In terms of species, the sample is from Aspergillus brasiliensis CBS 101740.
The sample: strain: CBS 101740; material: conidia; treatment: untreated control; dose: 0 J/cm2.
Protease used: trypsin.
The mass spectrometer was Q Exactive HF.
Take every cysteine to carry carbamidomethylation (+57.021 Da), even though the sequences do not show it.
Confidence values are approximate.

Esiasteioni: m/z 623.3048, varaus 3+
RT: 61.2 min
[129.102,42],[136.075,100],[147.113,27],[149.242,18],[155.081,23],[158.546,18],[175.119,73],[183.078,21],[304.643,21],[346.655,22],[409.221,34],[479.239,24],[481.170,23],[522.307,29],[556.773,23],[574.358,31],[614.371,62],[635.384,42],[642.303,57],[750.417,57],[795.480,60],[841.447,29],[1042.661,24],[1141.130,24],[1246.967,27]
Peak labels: 136.075: Y immonium, 175.119: y1, 642.303: b5, 750.417: y6, 635.384: y5, 409.221: y3, 522.307: y4, 479.239: b4, 556.773: y9-NH3++
Proposed sequence: HQVNYPDTYDLIFSR (very high, 99%)
Modifications: none
Precursor mass error: +1.3 ppm
Backbone bonds with an ion: 7 of 14
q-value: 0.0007
Protein match: PhoD-like phosphatase domain-containing protein (ASPBRDRAFT_54107, A0A1L9UR14)
Location: 383-397
Order taken from the database: H1-N4, P6-Y9, F13-S14